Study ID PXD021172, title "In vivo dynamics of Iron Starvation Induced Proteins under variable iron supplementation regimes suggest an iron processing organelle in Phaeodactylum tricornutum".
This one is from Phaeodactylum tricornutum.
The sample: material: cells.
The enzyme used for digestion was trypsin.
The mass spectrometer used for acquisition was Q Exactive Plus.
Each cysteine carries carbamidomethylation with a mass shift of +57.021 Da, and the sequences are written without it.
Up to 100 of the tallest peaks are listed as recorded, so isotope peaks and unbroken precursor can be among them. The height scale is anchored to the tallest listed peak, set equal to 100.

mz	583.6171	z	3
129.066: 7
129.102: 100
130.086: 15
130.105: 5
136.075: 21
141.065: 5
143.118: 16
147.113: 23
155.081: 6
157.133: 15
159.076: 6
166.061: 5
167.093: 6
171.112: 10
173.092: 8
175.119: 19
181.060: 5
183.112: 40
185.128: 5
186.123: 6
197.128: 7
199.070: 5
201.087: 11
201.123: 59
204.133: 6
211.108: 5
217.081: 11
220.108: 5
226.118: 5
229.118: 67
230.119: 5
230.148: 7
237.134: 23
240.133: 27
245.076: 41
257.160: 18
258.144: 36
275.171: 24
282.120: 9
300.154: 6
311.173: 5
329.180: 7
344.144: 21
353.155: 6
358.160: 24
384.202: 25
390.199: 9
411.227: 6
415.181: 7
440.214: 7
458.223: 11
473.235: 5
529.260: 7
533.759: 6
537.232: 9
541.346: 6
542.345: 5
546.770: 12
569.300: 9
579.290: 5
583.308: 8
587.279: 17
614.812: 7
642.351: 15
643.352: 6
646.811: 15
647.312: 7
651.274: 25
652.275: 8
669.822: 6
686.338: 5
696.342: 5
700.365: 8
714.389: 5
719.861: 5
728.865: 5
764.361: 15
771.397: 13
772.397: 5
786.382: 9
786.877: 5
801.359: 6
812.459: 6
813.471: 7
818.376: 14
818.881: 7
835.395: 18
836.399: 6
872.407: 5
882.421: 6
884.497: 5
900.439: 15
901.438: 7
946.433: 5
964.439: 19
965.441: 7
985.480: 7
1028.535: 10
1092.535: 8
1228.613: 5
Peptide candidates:
1) LDEVAEKEAINM(ox)DQK: very high
PTMs: oxidation on M12
Elemental formula: C72H121N19O29S
Calculated monoisotopic mass: 1747.8298 Da
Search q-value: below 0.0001
Protein: Mitochondria-targeted chaperonin (CPN60_1, B7FQ72)
Peak identities:
y1-H2O 129.102
y1-NH3 130.086
y1-H2O iso1 130.105
y1 147.113
a2 201.123
b2-H2O 211.108
b2 229.118
b2 iso1 230.119
y2-H2O 257.160
y2-NH3 258.144
y2 275.171
EVA internal 300.154
AEK-H2O internal 311.173
AEK internal 329.180
DEV internal 344.144
b3 358.160
b7-H2O²⁺ 384.202
y3 390.199
DEVA internal 415.181
AEKE internal 458.223
y4-CH4SO 473.235
y4 537.232
y9²⁺ 546.770
y5-CH4SO 587.279
y11-CH4SO²⁺ 614.812
y11²⁺ 646.811
y11²⁺ iso1 647.312
y5 651.274
y5 iso1 652.275
y12²⁺ 696.342
y6-CH4SO 700.365
y6 764.361
y7-CH4SO 771.397
y7-CH4SO iso1 772.397
y14-CH4SO²⁺ 786.382
y14-CH4SO²⁺ iso1 786.877
y14²⁺ 818.376
y14²⁺ iso1 818.881
y7 835.395
y7 iso1 836.399
y8-CH4SO 900.439
y8-CH4SO iso1 901.438
y8-H2O 946.433
y8 964.439
y8 iso1 965.441
b9 985.480
y9-CH4SO 1028.535
y9 1092.535
y11-CH4SO 1228.613
Another precursor seems to contribute: SGHAVGDIPGVR/2 at m/z 582.81, with y1 175.119, b3 282.120, b4 353.155, y5 541.346, y8 812.459